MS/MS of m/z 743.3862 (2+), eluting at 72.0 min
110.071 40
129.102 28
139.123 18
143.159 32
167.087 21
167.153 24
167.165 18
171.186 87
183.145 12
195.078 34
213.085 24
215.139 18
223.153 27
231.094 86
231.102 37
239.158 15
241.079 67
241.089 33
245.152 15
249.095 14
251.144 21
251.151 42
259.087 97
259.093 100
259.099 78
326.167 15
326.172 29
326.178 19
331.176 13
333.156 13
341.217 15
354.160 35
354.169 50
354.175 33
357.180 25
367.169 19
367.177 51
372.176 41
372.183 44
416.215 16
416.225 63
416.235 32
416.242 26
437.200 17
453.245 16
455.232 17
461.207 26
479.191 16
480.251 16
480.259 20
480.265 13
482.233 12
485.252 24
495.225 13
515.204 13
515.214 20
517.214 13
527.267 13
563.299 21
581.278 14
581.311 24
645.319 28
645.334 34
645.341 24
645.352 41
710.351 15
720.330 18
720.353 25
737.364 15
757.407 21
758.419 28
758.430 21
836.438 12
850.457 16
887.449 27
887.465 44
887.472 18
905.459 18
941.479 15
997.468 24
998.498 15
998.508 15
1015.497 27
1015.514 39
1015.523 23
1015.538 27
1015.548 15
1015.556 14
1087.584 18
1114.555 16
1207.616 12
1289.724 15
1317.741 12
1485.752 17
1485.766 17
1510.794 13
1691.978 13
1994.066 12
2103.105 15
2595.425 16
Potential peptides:
1) EELVQEITQHLF: 99%
Theoretical neutral mass: 1484.7511 Da; Bond coverage: 7 of 11; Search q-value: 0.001; From protein: Merlin (NF2, P35240); Residues whose order the peaks leave open: T8-Q9, H10-F12
Assignments:
110.071  imm. H
231.094  a2
241.079  b2-H2O
259.093  b2
341.217  internal LVQ
354.169  b3-H2O
357.180  internal VQE
372.176  b3
416.225  y3
480.259  internal ITQH
527.267  y4-NH3
645.334  y5
758.419  y6
887.465  y7
998.498  y8-NH3
1015.523  y8
1485.766  p

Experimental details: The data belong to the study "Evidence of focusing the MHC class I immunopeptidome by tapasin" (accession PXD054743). Sampled organism(s): Homo sapiens. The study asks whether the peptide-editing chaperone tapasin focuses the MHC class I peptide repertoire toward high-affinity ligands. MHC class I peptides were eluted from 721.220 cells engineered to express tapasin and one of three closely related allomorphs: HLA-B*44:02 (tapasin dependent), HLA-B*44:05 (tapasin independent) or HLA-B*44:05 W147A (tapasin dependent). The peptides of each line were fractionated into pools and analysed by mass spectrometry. Experimental condition: strain: LCL 721.220; material: B-lymphoblast cell line; genotype: HLA-B*44:02 with tapasin; extract: MHC class I immunoaffinity purified peptides, acid eluted; fraction: 6. Peptides analyzed as is, no protease digest. MS instrument: TripleTOF 5600.